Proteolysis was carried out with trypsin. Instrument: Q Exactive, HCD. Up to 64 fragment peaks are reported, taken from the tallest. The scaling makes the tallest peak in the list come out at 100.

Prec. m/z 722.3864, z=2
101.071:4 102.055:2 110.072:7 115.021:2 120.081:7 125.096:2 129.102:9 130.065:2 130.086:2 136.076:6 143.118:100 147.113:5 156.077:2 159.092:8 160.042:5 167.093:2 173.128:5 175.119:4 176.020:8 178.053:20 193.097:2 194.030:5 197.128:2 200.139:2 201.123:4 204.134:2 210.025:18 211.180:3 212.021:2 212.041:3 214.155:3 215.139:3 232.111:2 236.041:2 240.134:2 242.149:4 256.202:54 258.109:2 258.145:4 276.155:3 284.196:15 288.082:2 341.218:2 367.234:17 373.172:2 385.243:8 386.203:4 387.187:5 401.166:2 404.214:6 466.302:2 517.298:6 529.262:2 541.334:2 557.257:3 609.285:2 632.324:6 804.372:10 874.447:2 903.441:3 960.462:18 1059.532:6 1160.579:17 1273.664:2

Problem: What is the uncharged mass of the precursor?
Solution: The m/z less the proton mass (1.00728), all multiplied by 2, is 1442.758 Da.

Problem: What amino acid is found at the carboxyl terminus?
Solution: Residue: lysine (K).

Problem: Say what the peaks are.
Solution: 101.071 imm(Q); 102.055 imm(E); 129.102 y1-H2O; 130.086 y1-NH3; 143.118 a1; 147.113 y1; 173.128 int(TV-CO); 197.128 int(IT-H2O); 201.123 int(TV); 214.155 int(IQ-CO); 215.139 int(IT); 242.149 int(IQ); 256.202 a2; 258.109 int(QE); 258.145 y2-H2O; 276.155 y2; 284.196 b2; 288.082 int(GDD); 367.234 b3-H2O; 385.243 b3; 386.203 y3-H2O; 387.187 y3-NH3; 401.166 int(GDDI); 404.214 y3; 466.302 b4-H2O; 517.298 y4; 541.334 b5; 632.324 y5; 804.372 y7; 903.441 y8; 960.462 y9; 1059.532 y10; 1160.579 y11; 1273.664 y12

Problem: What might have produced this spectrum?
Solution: (cam)-IITVGVGDDIQEK
ID confidence: high